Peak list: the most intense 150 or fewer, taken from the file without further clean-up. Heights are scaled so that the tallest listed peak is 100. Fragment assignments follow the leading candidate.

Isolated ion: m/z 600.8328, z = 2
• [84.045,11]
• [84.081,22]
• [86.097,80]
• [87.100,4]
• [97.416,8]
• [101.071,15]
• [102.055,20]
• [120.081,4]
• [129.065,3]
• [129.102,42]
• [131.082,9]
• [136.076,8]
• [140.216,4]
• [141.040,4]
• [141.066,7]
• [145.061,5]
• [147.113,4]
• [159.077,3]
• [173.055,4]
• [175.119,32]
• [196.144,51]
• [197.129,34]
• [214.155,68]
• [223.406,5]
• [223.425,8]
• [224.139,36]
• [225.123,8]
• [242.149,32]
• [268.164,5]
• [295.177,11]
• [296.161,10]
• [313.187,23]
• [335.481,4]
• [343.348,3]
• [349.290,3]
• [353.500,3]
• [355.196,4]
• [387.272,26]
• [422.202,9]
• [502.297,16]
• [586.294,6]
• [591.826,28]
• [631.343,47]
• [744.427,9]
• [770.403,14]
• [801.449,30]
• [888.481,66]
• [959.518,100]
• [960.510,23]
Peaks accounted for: 175.119 y1 +R | 387.272 y3 +IV | 502.297 y4 +D | 631.343 y5 +E | 744.427 y6 +I | 801.449 y7 +G | 888.481 y8 +S | 959.518 y9 +A | 242.149 b2 +QL | 313.187 b3 +A | 224.139 b2-H2O | 225.123 b2-NH3 | 295.177 b3-H2O | 296.161 b3-NH3 | 101.071 a1 | 214.155 a2 | 591.826 precursor-H2O²⁺ | 131.082 internal AS-CO | 141.066 internal AS-H2O | 145.061 internal SG | 159.077 internal AS | 84.045 immonium E-H2O | 86.097 immonium L/I | 102.055 immonium E | 87.100 immonium L/I isotope
Peptide: QLASGIEDIVR
Certainty: 99%
Calculated monoisotopic mass: 1199.6510 Da; Precursor error: +0.0 ppm; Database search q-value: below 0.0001; From protein: Helicase domain protein (NVIE_009160, A0A060HNJ9); Protein positions: 355-365; Organism: Nitrososphaera viennensis

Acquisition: Origin (species): Nitrososphaera viennensis EN76. Experimental condition: strain: EN76; material: cells; treatment: copper limitation (TETA chelator); time: 13 days; extract: TRIzol protein extract. Digest: trypsin. Run on Q Exactive Plus. Multiply charged fragments may be listed at their singly charged m/z, since the data were charge-deconvoluted.